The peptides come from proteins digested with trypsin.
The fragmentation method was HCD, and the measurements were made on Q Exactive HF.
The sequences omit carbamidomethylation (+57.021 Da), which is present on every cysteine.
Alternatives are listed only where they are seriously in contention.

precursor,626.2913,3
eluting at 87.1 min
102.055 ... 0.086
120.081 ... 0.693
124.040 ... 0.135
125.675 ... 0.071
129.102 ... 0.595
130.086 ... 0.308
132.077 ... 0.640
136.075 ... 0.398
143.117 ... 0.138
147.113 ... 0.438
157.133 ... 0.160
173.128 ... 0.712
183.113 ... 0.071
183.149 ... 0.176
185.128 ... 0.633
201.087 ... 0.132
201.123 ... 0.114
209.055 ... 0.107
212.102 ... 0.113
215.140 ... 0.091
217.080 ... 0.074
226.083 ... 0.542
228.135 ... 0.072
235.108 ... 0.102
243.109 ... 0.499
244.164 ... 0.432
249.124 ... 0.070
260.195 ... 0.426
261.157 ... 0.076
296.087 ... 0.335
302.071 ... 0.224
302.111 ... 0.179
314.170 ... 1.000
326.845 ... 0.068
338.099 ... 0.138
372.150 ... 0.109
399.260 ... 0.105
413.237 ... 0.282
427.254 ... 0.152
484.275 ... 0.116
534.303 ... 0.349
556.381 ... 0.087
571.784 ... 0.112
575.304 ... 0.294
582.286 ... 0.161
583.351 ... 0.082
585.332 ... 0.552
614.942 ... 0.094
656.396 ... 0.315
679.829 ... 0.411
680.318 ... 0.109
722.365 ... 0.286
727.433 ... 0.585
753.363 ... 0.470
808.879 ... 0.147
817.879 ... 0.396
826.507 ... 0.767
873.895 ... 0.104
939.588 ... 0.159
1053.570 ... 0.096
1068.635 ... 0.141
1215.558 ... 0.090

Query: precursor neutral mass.
The m/z less the proton mass (1.00728), all multiplied by 3, is 1875.852 Da.

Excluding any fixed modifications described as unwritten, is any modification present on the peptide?
Negative.

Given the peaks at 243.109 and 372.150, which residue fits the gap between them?
gap=129.041; residue=glutamate (E); residue mass=129.043

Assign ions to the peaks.
147.113 y1+
260.195 y2+
575.304 y5+
722.365 y6+
571.784 y9++
679.829 y11++
753.363 y12++
817.879 y13++
243.109 b2+
372.150 b3+
129.102 y1-H2O+
130.086 y1-NH3+
808.879 y13-H2O++
226.083 b2-NH3+
102.055 imm E
120.081 imm F
136.075 imm Y

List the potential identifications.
{"NQEFSEYEKFADELK": 0.99}

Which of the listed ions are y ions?
y1, y2, y5, y6, y9, y11, y12 and y13.

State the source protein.
Fructosamine deglycase (BSQ49_12370, A0A3Q8CB36, Liquorilactobacillus hordei), residues 155 to 169.

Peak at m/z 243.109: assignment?
Ion b2+ is the peak at m/z 243.109: the first 2 residues (NQ), charge 1+.

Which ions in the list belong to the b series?
b2 and b3.